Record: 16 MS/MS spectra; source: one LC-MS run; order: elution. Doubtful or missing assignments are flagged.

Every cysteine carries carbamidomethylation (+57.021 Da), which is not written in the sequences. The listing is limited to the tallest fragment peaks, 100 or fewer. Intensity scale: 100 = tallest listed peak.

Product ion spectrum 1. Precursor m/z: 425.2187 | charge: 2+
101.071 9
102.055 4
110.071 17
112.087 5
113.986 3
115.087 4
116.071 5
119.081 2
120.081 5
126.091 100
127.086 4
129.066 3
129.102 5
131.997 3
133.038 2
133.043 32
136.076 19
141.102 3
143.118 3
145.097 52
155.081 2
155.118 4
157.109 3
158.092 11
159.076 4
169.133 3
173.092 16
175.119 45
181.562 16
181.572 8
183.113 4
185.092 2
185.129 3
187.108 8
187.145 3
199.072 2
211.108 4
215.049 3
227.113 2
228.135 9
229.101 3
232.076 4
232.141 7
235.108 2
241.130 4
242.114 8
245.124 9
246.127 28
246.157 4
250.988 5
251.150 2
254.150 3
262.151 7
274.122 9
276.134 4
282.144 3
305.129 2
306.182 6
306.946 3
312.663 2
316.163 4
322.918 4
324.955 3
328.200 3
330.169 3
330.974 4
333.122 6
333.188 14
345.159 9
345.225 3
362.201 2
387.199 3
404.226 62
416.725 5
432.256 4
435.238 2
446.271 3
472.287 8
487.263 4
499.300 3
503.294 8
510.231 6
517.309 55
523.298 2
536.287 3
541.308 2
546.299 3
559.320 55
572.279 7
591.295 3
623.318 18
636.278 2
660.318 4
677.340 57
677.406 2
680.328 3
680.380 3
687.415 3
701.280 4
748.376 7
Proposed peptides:
  TACLAASR (0.99)
Peak labels:
112.087 imm R-NH3
133.043 imm C(cam)
145.097 a2
155.081 b2-H2O
157.109 y1-H2O
158.092 y1-NH3
173.092 b2
175.119 y1
245.124 y2-NH3
262.151 y2
305.129 a3
316.163 y3-NH3
330.169 y6-H2O(2+)
333.122 b3
333.188 y3
345.159 int ACL
387.199 y4-NH3
404.226 y4
499.300 y5-H2O
517.309 y5
660.318 y6-NH3
677.340 y6
748.376 y7

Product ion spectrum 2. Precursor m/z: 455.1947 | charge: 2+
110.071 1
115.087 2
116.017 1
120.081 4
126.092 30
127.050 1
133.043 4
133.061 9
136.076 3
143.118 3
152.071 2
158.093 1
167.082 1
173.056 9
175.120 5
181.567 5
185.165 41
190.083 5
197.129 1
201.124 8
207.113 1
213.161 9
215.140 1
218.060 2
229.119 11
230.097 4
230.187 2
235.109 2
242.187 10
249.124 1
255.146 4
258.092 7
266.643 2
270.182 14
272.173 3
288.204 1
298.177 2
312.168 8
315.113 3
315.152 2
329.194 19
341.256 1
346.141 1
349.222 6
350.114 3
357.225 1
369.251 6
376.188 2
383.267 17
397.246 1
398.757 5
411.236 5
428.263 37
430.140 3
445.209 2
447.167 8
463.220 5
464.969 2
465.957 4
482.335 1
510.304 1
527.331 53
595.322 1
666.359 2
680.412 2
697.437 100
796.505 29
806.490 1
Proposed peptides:
  VEFSPCGN (0.90)
Peak labels:
120.081 imm F
133.043 imm C(cam)
133.061 y1
173.056 y2-NH3
190.083 y2
201.124 a2
229.119 b2
350.114 y3
376.188 b3
430.140 y4-NH3
445.209 b4-H2O
447.167 y4
463.220 b4

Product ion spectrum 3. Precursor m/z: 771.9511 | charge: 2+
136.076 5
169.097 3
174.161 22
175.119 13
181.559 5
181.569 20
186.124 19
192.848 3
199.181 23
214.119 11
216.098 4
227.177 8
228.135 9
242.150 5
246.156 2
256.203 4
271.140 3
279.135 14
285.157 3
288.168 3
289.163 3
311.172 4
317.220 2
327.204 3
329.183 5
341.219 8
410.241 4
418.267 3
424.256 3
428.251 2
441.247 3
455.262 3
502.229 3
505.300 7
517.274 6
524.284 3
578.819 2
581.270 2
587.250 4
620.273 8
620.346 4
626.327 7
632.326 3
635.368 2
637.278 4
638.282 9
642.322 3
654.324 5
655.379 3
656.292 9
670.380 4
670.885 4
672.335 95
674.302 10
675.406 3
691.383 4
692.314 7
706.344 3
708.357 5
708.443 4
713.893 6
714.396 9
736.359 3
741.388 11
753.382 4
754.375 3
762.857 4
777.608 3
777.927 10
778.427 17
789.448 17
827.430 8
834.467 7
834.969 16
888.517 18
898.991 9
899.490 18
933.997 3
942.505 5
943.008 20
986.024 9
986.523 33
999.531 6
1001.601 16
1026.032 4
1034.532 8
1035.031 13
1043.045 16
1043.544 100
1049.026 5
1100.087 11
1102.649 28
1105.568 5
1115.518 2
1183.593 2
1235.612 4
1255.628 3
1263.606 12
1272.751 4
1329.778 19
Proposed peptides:
  NVGK(ac)TLVNK(ac)STGLK (0.90)
Peak labels:
186.124 a2
214.119 b2
271.140 b3
317.220 y3
418.267 y4
441.247 b4
505.300 y5
524.284 b5-H2O
655.379 b6
675.406 y6
789.448 y7
888.517 y8
1001.601 y9
1102.649 y10
1272.751 y11
1329.778 y12

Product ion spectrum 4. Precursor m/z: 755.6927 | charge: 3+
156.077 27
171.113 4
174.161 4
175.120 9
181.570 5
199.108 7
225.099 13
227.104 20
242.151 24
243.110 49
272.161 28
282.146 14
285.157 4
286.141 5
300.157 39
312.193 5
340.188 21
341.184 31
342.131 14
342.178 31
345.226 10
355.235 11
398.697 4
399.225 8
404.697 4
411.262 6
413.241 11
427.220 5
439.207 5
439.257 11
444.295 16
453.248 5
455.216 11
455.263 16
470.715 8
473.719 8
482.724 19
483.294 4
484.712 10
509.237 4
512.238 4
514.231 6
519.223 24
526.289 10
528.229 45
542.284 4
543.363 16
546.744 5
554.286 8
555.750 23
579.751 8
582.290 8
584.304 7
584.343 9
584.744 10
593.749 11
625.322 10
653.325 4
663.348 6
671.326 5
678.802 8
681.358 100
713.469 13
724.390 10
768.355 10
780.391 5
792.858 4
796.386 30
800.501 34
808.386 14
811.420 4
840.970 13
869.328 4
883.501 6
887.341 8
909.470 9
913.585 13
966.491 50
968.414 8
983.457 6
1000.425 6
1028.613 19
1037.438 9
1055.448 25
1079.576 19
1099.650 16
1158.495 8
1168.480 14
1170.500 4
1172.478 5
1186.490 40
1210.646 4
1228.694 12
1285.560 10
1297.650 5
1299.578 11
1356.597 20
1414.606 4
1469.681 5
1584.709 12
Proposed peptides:
  K(ac)EIEEHCSMLGLDPEIVSH (0.90)
  (ac)-KEIEEHCSMLGLDPEIVSH (0.10)
The peaks do not settle the modification site.
Peak labels, taking the likeliest candidate:
156.077 y1
171.113 int LG
199.108 int PE-CO
225.099 y2-H2O
227.104 int PE
243.110 y2
272.161 a2
282.146 b2-H2O
286.141 int GLD
300.157 b2
340.188 int PEI
341.184 y6(2+)
342.131 int DPE
342.178 y3
398.697 y7(2+)
399.225 int LGLD
404.697 b6(2+)
413.241 b3
439.257 int PEIV
455.216 int LDPE
455.263 y4
484.712 b7(2+)
509.237 int IEEH
519.223 b8-H2O(2+)
526.289 int PEIVS
528.229 b8(2+)
542.284 b4
584.304 y5
584.744 b9-H2O(2+)
593.749 b9(2+)
663.348 y6-H2O
671.326 b5
678.802 b11(2+)
681.358 y6
780.391 a6
792.858 b13(2+)
796.386 y7
808.386 b6
909.470 y8
966.491 y9
968.414 b7
983.457 y17(2+)
1037.438 b8-H2O
1055.448 b8
1079.576 y10
1158.495 a9
1168.480 b9-H2O
1186.490 b9
1297.650 y12
1299.578 b10
1356.597 b11
1469.681 b12
1584.709 b13

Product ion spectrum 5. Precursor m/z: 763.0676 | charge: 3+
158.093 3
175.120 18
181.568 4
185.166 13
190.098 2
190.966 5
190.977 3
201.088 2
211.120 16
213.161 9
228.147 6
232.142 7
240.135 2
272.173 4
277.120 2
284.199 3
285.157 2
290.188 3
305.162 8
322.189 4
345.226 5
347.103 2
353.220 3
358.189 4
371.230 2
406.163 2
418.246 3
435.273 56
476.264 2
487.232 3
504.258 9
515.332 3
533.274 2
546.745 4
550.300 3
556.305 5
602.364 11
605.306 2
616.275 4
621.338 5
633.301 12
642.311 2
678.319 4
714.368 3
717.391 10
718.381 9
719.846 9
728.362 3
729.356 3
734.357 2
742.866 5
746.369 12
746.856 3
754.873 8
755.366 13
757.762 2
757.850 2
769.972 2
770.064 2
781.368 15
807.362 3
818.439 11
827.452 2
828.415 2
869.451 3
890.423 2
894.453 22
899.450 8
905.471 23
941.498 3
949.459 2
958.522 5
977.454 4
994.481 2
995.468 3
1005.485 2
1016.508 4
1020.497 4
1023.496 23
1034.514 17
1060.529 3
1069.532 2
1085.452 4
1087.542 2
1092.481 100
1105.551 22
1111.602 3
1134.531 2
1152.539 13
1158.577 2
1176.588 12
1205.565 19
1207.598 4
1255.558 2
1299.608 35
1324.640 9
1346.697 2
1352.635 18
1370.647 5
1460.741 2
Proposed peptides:
  IVASVDELNK(ac)AAESTDSK(ac)IGR (0.90)
Peak labels:
158.093 y1-NH3
175.120 y1
185.166 a2
213.161 b2
232.142 y2
284.199 b3
345.226 y3
353.220 b4-H2O
371.230 b4
515.332 y4
556.305 b10(2+)
602.364 y5
714.368 b7
717.391 y6
818.439 y7
827.452 b8
905.471 y8
941.498 b9
1016.508 y9-H2O
1034.514 y9
1105.551 y10
1111.602 b10
1158.577 y11-H2O
1176.588 y11
1346.697 y12
1460.741 y13

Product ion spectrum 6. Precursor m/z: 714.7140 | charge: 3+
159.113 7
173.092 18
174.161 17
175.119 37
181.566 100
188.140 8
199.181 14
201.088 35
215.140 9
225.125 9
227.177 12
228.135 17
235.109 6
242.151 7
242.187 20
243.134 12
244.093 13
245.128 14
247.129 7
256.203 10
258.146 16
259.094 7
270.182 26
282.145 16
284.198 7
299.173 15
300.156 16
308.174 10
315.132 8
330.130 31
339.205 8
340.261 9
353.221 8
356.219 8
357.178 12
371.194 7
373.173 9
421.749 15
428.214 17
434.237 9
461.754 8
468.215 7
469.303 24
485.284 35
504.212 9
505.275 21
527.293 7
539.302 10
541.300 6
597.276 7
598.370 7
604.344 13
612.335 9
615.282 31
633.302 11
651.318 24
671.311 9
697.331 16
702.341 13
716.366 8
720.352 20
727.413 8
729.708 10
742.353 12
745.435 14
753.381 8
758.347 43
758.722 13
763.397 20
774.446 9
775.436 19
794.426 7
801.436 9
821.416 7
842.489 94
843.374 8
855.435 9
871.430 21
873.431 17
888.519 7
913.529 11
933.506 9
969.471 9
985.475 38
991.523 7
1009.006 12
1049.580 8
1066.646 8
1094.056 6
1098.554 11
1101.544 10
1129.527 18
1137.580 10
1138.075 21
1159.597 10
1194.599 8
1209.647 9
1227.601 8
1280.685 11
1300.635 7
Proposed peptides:
  HK(ac)FM(ox)TK(ac)LDQAPFIPNVR (0.90)
Peak labels:
175.119 y1
308.174 b2
421.749 y7(2+)
428.214 b6-H2O(2+)
485.284 y4
598.370 y5
745.435 y6
842.489 y7
873.431 b6
913.529 y8
1101.544 b8
1300.635 b10

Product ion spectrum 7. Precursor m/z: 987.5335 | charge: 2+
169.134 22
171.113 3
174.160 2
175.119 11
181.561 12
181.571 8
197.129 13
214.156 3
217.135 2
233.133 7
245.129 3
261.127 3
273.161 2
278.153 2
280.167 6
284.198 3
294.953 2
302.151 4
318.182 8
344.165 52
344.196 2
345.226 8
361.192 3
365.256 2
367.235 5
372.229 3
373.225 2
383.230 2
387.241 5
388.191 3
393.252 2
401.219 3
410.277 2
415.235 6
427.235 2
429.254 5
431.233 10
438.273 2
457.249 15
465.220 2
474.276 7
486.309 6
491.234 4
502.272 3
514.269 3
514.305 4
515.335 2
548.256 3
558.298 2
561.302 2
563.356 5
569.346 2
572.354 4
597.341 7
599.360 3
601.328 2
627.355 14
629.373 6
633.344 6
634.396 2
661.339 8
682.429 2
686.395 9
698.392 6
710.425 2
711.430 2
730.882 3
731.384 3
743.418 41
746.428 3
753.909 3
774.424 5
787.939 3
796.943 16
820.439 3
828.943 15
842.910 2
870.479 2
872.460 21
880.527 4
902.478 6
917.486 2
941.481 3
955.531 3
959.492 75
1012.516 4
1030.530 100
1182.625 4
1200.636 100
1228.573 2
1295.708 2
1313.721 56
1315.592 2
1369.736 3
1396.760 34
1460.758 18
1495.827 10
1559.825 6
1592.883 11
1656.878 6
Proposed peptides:
  IGFPVM(ox)IK(ac)ASEGGGGK(ac)GIR (0.90)
Peak labels:
169.134 int PV-CO
171.113 b2
175.119 y1
197.129 int PV
217.135 int FP-CO
233.133 int M(ox)I-CO
245.129 int FP
261.127 int M(ox)I
284.198 int IK(ac)
302.151 int GFP
318.182 b3
344.165 int PVM(ox)
344.196 int FPV
345.226 y3
387.241 a4
401.219 int GFPV
415.235 b4
431.233 int M(ox)IK(ac)
457.249 int PVM(ox)I
486.309 a5
491.234 int FPVM(ox)
502.272 int M(ox)IK(ac)A
514.305 b5
515.335 y4
572.354 y5
597.341 b6-CH4SO
627.355 int PVM(ox)IK(ac)
629.373 y6
633.344 a6
661.339 b6
686.395 y7
698.392 int PVM(ox)IK(ac)A
710.425 b7-CH4SO
730.882 y14(2+)
731.384 y14(2+) 13C
743.418 y8
746.428 a7
774.424 b7
796.943 y16-CH4SO(2+)
828.943 y16(2+)
870.479 y17-CH4SO(2+)
872.460 y9
880.527 b8-CH4SO
902.478 y17(2+)
941.481 y10-H2O
955.531 precursor-CH4SO(2+)
959.492 y10
1012.516 y11-H2O
1030.530 y11
1182.625 y12-H2O
1200.636 y12
1295.708 y13-H2O
1313.721 y13
1396.760 y14-CH4SO
1460.758 y14
1495.827 y15-CH4SO
1559.825 y15
1592.883 y16-CH4SO
1656.878 y16

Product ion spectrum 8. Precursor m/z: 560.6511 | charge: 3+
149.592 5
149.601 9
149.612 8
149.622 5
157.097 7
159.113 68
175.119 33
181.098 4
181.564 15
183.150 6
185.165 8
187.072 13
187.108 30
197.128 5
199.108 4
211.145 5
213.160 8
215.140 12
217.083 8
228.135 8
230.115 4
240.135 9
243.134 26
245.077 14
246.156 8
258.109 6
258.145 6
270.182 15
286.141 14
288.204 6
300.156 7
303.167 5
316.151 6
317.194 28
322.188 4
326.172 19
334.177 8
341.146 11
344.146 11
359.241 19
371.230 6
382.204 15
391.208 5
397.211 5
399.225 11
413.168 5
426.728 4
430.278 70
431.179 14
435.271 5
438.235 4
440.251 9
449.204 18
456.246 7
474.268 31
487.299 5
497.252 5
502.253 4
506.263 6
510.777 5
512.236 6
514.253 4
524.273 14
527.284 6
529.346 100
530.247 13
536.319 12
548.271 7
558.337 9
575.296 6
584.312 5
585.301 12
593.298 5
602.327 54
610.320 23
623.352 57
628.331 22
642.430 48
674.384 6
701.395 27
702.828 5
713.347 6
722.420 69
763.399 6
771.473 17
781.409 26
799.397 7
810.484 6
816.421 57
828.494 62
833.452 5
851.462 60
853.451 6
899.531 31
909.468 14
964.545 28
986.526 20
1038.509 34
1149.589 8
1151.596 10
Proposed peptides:
  PLDPTSK(ac)AGEIVLAAR (0.99)
Peak labels:
175.119 y1
183.150 a2
211.145 b2
246.156 y2
258.109 int AGE
286.141 int PTS
300.156 int GEI
317.194 y3
326.172 b3
382.204 b7-H2O(2+)
391.208 b7(2+)
399.225 int GEIV
426.728 b8(2+)
430.278 y4
456.246 int PTSK(ac)
506.263 b5-H2O
524.273 b5
527.284 int PTSK(ac)A
529.346 y5
593.298 b6-H2O
642.430 y6
763.399 b7-H2O
771.473 y7
781.409 b7
810.484 y8-H2O
828.494 y8
899.531 y9
909.468 b9
1038.509 b10
1151.596 b11

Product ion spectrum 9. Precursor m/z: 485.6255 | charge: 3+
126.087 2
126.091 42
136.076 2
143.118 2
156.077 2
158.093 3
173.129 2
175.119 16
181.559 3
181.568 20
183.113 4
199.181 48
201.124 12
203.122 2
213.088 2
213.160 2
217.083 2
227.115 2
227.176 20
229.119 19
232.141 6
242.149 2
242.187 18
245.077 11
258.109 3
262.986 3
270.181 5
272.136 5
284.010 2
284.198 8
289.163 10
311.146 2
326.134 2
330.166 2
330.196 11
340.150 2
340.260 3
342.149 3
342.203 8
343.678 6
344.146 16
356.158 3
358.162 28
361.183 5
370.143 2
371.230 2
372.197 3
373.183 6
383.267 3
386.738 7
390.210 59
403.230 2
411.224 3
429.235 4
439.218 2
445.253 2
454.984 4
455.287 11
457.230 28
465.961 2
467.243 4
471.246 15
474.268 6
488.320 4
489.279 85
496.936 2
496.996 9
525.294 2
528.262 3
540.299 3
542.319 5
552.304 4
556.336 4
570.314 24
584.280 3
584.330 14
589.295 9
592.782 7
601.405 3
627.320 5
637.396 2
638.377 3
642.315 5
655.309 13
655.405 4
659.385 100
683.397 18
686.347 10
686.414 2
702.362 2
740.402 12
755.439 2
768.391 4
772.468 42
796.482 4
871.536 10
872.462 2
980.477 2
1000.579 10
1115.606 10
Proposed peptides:
  IILDEVIK(ac)VTNR (0.99)
Peak labels:
126.091 imm K(ac)-NH3
143.118 imm K(ac)
158.093 y1-NH3
173.129 int VT-CO
175.119 y1
183.113 int VT-H2O
199.181 a2
201.124 int VT
213.160 int VI
217.083 int DE-CO
227.176 b2
229.119 int LD
242.187 int K(ac)V-CO
245.077 int DE
270.181 int K(ac)V
272.136 y2-NH3
284.198 int IK(ac)
289.163 y2
326.134 int DEV-H2O
330.196 y5(2+)
340.150 int LDE-H2O
340.260 b3
342.203 int ILD
344.146 int DEV
358.162 int LDE
371.230 int K(ac)VT
372.197 y3-H2O
373.183 y3-NH3
383.267 int VIK(ac)
386.738 y6(2+)
390.210 y3
455.287 b4
457.230 int LDEV
471.246 int ILDE
489.279 y4
556.336 a5
584.330 b5
655.405 a6
659.385 y5
683.397 b6
755.439 y6-NH3
772.468 y6
796.482 b7
871.536 y7
1000.579 y8
1115.606 y9

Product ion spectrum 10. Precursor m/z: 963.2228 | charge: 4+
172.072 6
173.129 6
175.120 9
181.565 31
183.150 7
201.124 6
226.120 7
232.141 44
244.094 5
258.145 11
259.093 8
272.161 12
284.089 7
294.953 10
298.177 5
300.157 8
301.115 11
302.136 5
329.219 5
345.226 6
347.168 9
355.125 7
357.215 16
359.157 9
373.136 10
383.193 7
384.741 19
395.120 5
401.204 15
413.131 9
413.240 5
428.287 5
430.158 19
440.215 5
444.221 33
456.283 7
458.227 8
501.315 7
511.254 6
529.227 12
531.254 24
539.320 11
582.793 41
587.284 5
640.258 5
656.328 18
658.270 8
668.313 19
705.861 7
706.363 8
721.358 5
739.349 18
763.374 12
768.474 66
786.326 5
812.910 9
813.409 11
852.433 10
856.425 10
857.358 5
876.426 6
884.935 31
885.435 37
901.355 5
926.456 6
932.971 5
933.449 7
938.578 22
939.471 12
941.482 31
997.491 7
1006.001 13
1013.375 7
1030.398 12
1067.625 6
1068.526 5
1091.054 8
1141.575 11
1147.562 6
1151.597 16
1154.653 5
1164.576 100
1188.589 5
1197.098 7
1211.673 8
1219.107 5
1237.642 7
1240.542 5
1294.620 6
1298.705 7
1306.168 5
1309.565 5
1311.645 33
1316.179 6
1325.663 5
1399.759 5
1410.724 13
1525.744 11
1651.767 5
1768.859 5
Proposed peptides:
  GNEEVEQDEPLSLQTK(carb)ELGSVDVFPQSLAHSPNGR (0.30)
Peak labels:
172.072 b2
175.120 y1
232.141 y2
284.089 b3-NH3
301.115 b3
413.131 b4-NH3
430.158 b4
529.227 b5
640.258 b6-H2O
658.270 b6
786.326 b7
901.355 b8
1013.375 b9-NH3
1030.398 b9
1091.054 y20(2+)
1141.575 y21(2+)
1197.098 y22-NH3(2+)
1240.542 b11
1309.565 b12-H2O

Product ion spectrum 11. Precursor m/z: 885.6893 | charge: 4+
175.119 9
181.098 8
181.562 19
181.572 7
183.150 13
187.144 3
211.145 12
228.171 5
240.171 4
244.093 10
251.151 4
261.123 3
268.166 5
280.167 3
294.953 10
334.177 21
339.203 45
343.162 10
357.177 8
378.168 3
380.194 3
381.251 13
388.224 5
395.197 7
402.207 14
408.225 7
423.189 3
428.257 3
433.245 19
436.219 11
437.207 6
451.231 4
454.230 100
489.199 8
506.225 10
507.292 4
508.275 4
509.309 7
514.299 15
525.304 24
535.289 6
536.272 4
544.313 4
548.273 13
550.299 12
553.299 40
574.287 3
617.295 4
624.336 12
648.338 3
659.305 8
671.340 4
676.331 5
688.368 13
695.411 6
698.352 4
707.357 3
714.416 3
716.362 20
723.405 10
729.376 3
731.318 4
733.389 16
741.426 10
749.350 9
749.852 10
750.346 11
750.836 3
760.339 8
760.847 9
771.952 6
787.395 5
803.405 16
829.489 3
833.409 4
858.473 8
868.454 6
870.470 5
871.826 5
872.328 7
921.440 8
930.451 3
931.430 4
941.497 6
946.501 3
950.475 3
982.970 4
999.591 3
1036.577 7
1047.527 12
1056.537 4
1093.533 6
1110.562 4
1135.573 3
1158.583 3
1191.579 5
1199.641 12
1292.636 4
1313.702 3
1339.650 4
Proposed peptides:
  LHEAVPADLM(ox)K(ac)WTNN(deam)NALVATGSPFPPVDGYR (0.30)
  LHEAVPADLM(ox)K(ac)WTN(deam)NNALVATGSPFPPVDGYR (0.30)
  LHEAVPADLM(ox)K(ac)WTNNN(deam)ALVATGSPFPPVDGYR (0.25)
Peak labels, taking the likeliest candidate:
175.119 y1
251.151 b2
380.194 b3
402.207 y7(2+)
451.231 b4
550.299 b5
716.362 b12-H2O(2+)
803.405 y7
833.409 b8
946.501 b9
950.475 y8
982.970 b17(2+)
1047.527 y9
1093.533 b10
1191.579 y11
1199.641 b11-CH4SO
1292.636 y12

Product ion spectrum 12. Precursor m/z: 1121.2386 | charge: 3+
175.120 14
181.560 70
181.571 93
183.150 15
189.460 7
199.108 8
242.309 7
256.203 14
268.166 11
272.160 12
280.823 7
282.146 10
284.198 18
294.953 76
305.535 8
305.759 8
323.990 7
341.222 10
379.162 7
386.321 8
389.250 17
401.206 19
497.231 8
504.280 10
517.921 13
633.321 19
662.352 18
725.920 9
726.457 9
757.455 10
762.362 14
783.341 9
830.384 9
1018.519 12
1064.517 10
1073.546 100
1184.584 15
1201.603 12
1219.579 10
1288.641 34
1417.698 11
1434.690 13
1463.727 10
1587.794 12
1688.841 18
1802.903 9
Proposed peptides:
  K(ac)LSQYVQEM(ox)ALGGPITK(ac)ESQPTIEEDLTR (0.90)
Peak labels:
175.120 y1
199.108 int PT
256.203 a2
268.166 int GPI
272.160 int TK(ac)
284.198 b2
379.162 int SQY
389.250 y3
401.206 int TK(ac)E
504.280 y4
633.321 y5
662.352 b5
762.362 y6
1018.519 b8
1073.546 y9
1184.584 y10-NH3
1201.603 y10
1219.579 b10-NH3
1288.641 y11
1417.698 y12
1463.727 b13
1587.794 y13
1688.841 y14

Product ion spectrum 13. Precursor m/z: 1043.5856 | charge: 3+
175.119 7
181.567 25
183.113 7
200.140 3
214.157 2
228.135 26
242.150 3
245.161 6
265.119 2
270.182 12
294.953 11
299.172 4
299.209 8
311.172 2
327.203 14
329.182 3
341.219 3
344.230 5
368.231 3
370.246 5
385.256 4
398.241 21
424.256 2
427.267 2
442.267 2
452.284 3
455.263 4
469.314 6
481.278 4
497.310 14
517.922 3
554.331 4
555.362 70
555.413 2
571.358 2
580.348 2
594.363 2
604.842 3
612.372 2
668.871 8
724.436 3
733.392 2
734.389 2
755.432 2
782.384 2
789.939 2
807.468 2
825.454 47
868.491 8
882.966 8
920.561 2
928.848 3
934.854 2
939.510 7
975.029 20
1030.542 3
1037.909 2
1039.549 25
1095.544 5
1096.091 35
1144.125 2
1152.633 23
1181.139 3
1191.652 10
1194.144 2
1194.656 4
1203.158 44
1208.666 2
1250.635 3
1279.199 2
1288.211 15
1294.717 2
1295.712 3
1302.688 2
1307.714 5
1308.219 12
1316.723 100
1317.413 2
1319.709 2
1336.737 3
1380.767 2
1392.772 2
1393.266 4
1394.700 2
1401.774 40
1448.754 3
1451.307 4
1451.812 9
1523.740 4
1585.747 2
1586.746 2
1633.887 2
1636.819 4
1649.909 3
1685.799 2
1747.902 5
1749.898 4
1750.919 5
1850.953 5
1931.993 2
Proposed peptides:
  AGVVK(ac)GK(ac)TLLEAIDAIEQPSRPTDK(ac)PLR (0.90)
Peak labels:
175.119 y1
200.140 a3
228.135 b3
270.182 int VK(ac)
299.209 a4
311.172 int GK(ac)T-H2O
327.203 b4
329.182 int GK(ac)T
368.231 y3-NH3
385.256 y3
398.241 int K(ac)GK(ac)
442.267 int GK(ac)TL
469.314 a5
497.310 b5
554.331 b6
555.362 y4
604.842 y10(2+)
668.871 y11(2+)
724.436 b7
733.392 y12(2+)
789.939 y13(2+)
807.468 b8-H2O
825.454 y14(2+)
868.491 y7
882.966 y15(2+)
920.561 b9-H2O
939.510 y16(2+)
975.029 y17(2+)
1030.542 y18-H2O(2+)
1037.909 precursor-NH3(3+)
1039.549 y18(2+)
1096.091 y19(2+)
1144.125 y20-NH3(2+)
1152.633 y20(2+)
1191.652 y10-NH3
1194.144 y21-H2O(2+)
1194.656 y21-H2O(2+) 13C
1203.158 y21(2+)
1208.666 y10
1288.211 y22(2+)
1307.714 y23-H2O(2+)
1308.219 y23-NH3(2+)
1316.723 y23(2+)
1319.709 y11-NH3
1336.737 y11
1392.772 y24-H2O(2+)
1393.266 y24-NH3(2+)
1401.774 y24(2+)
1448.754 y12-NH3
1451.307 y25(2+)
1451.812 y25(2+) 13C
1649.909 y14
1747.902 y15-NH3

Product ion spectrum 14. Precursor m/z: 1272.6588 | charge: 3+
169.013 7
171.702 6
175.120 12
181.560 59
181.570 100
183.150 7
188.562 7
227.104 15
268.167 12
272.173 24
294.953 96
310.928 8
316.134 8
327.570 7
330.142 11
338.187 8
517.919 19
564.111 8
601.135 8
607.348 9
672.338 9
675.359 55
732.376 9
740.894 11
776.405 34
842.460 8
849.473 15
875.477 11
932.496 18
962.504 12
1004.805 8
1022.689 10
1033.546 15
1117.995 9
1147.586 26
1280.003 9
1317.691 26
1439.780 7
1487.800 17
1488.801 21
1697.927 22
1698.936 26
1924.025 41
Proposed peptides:
  ADQPFITQNTNPYSLSLPEPLGLK(ac)NTGVTPQQFR at M+2 (0.75)
  ADQPFITQN(deam)TNPYSLSLPEPLGLK(ac)NTGVTPQQFR at M+1 (0.05)
  ADQPFITQNTN(deam)PYSLSLPEPLGLK(ac)NTGVTPQQFR at M+1 (0.05)
Deamidation and a 13C precursor both add about 1 Da.
Peak labels, taking the likeliest candidate:
175.120 y1
268.167 int PLG
330.142 int NTN
338.187 y5(2+)
607.348 int PEPLGL
672.338 b6
675.359 y5
776.405 y6
849.473 y15(2+)
875.477 y7
932.496 y8
1033.546 y9
1147.586 y10
1317.691 y11
1487.800 y13
1488.801 y13 13C
1697.927 y15
1698.936 y15 13C
1924.025 y17

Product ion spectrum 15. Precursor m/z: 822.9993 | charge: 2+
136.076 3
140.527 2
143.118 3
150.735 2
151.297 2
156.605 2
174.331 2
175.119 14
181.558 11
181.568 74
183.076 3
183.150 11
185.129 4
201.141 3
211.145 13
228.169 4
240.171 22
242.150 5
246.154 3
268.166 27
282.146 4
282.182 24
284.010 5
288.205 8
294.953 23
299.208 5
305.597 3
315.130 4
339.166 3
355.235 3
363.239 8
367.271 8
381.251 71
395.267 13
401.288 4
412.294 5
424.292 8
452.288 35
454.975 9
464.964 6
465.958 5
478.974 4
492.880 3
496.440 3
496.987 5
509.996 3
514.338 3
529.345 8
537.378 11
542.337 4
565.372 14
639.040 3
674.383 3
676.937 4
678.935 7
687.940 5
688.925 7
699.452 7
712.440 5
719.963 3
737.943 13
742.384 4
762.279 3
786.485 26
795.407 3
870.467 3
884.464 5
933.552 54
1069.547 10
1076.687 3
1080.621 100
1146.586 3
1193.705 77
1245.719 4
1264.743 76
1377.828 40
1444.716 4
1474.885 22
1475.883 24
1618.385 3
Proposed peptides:
  K(ac)PLALFFSK(ac)QLLR (0.90)
Peak labels:
143.118 a1
175.119 y1
183.150 int PL-CO
185.129 int LA
211.145 int PL
240.171 a2
242.150 int QL
268.166 b2
282.182 int PLA
288.205 y2
355.235 int QLL
363.239 b3-H2O
381.251 b3
395.267 int PLAL
401.288 y3
424.292 a4
452.288 b4
529.345 y4
537.378 a5
542.337 int PLALF
565.372 b5
699.452 y5
712.440 b6
737.943 y12(2+)
786.485 y6
933.552 y7
1080.621 y8
1193.705 y9
1264.743 y10
1377.828 y11
1474.885 y12
1475.883 y12 13C

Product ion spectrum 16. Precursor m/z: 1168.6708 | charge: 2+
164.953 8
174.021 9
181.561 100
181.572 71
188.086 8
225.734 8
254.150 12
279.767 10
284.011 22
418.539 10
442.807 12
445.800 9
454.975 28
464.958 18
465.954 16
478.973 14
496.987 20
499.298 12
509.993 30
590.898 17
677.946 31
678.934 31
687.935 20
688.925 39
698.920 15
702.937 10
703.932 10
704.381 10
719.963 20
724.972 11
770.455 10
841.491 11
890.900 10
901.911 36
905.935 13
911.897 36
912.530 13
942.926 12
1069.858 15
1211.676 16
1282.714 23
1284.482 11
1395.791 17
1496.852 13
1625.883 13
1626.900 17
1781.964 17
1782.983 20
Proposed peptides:
  ASLLK(ac)GVETLAEAVAATLGPK(ac)GR (0.40)
Peak labels:
254.150 b3-H2O
499.298 y4
704.381 b14-NH3(2+)
770.455 y7
841.491 y8
912.530 y9
1211.676 y12
1282.714 y13
1395.791 y14
1496.852 y15
1625.883 y16
1626.900 y16 13C
1781.964 y18

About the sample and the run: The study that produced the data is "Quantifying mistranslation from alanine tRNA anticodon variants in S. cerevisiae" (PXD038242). organism=Saccharomyces cerevisiae. Experimental condition: material: cells; medium: medium lacking leucine and uracil. Digestion: trypsin. Mass spectrometer Orbitrap Eclipse, fragmentation HCD.